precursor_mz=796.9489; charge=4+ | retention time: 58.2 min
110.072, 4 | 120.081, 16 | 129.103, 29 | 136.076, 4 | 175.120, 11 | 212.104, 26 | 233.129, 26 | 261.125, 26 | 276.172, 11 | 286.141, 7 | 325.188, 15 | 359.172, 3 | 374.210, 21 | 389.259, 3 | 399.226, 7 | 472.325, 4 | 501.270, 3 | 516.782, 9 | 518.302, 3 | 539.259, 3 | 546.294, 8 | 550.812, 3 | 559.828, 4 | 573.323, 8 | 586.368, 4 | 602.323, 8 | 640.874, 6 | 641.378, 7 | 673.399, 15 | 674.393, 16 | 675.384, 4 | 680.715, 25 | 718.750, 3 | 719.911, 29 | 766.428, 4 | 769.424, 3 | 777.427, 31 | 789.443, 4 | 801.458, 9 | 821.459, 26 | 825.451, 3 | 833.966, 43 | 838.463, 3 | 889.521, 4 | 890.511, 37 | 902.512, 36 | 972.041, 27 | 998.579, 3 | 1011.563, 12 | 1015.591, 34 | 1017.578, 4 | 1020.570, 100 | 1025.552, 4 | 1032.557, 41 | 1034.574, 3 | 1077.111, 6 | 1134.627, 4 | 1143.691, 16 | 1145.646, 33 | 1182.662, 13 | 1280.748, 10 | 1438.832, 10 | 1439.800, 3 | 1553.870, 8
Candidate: FKLGLDFPNLPYLIDGTHKITQSNAILR (confidence 99%)
PTMs: none; Mass error: +6.9 ppm; Share of listed intensity explained: 88%; Backbone bonds with an ion: 20 of 27; Protein: Glutathione S-transferase Mu 2 (GSTM2, P28161); Position in protein: 51-78; Order not fixed by the main ion series: F1-K2, G4-D6, P8-N9, G16-T17, A25-L27
Ions assigned: Imm-H at 110.072, Imm-F at 120.081, Imm-Y at 136.076, y1 at 175.120, PN internal at 212.104, PY-CO internal at 233.129, PY internal at 261.125, b2 at 276.172, GLD internal at 286.141, PNL internal at 325.188, FPN internal at 359.172, LPY internal at 374.210, b3 at 389.259, LGLD internal at 399.226, y4 at 472.325, b9++ at 516.782, b10++ at 573.323, y5 at 586.368, PYLID internal at 602.323, y11++ at 640.874, y11++ M+1 at 641.378, y6 at 673.399, b6 at 674.393, y18+++ at 680.715, y13++ at 719.911, y14++ at 777.427, y7 at 801.458, b7 at 821.459, y15-NH3++ at 825.451, y15++ at 833.966, y16++ at 890.511, y8 at 902.512, y17++ at 972.041, y9-NH3 at 998.579, y18-H2O++ at 1011.563, y9 at 1015.591, y18++ at 1020.570, b9 at 1032.557, y19++ at 1077.111, y10 at 1143.691, b10 at 1145.646, y21++ at 1182.662, y11 at 1280.748, y13 at 1438.832

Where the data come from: The sample was sourced from Homo sapiens. Protein cleavage by trypsin. Acquired with HCD fragmentation.